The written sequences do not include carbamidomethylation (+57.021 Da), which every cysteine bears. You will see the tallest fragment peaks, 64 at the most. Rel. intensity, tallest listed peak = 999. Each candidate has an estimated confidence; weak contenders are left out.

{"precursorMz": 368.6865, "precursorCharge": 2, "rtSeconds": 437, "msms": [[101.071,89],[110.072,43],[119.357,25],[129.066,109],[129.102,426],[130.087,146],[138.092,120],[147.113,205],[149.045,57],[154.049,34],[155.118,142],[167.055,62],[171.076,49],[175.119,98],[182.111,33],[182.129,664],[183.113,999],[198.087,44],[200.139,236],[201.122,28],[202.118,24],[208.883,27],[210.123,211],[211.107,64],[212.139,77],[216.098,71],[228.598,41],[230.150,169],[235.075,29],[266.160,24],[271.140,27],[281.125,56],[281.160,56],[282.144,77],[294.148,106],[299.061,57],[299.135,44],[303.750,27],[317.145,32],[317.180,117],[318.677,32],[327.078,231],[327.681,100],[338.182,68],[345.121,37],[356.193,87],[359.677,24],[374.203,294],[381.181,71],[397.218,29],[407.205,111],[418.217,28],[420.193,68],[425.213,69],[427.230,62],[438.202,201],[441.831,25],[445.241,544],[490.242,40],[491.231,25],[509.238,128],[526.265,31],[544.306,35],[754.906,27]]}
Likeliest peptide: QVAGSM(ox)K
Match probability: 99%
Alternative assignments: nothing close
Elemental formula: C29H53N9O11S; Monoisotopic mass: 735.3585 Da; Mass error: -0.1 ppm; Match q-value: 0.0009; From protein: ATP synthase subunit alpha, mitochondrial (blw, P35381); Taxon: Drosophila melanogaster
Peak identities:
  147.113 y1
  294.148 y2
  381.181 y3
  438.202 y4
  509.238 y5
  356.193 b4
  129.102 y1-H2O
  130.087 y1-NH3
  230.150 y2-CH4SO
  317.180 y3-CH4SO
  374.203 y4-CH4SO
  420.193 y4-H2O
  445.241 y5-CH4SO
  491.231 y5-H2O
  544.306 y6-CH4SO
  210.123 b2-H2O
  211.107 b2-NH3
  281.160 b3-H2O
  282.144 b3-NH3
  338.182 b4-H2O
  425.213 b5-H2O
  526.265 b6-CH4SO
  101.071 a1
  200.139 a2
  359.677 precursor-H2O++
  198.087 internal AGS-H2O
  216.098 internal AGS

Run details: The sample is from Drosophila melanogaster. Sample details: extract: affinity pull-down. Digested with trypsin. Note that the data were acquired on Q Exactive with HCD fragmentation.